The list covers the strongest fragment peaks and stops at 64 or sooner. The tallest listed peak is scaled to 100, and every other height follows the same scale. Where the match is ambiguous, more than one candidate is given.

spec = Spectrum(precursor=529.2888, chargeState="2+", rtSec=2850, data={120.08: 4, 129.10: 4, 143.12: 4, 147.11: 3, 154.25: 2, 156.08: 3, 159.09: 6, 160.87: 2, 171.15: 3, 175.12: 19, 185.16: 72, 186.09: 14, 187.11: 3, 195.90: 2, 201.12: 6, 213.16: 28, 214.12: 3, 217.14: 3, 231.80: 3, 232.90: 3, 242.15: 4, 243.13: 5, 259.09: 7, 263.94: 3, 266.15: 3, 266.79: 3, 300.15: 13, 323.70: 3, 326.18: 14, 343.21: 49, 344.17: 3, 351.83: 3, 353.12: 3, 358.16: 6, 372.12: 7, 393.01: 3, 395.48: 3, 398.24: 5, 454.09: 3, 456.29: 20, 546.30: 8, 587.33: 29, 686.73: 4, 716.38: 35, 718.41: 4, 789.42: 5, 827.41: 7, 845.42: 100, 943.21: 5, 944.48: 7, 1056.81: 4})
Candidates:
1) LVEEMIPAR (confident)
Modified residues: none; Formula: C46H80N12O14S; Monoisotopic mass: 1056.5638 Da; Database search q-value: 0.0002; Species: Candidatus Thiodictyon; Neutral mass: 1056.563 Da
Labelled peaks: 175.12: y1, 185.16: a2, 213.16: b2, 259.09: int EE, 326.18: y3-NH3, 343.21: y3, 358.16: int VEE, 456.29: y4, 587.33: y5, 716.38: y6, 827.41: y7-H2O, 845.42: y7, 944.48: y8

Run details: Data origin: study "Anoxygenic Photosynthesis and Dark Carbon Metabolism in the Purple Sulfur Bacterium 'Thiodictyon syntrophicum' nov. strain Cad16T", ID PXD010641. Sample organism: Candidatus Thiodictyon syntrophicum str. Cad16. Sample details: strain: Cad16T; genome: GCA_002813775.1; material: cells from in situ dialysis bag culture; medium: autotrophic Pfennig's medium II; setting: Lake Cadagno chemocline, in situ. Digestion enzyme: trypsin. The spectra come from Q Exactive, and fragmentation was by HCD.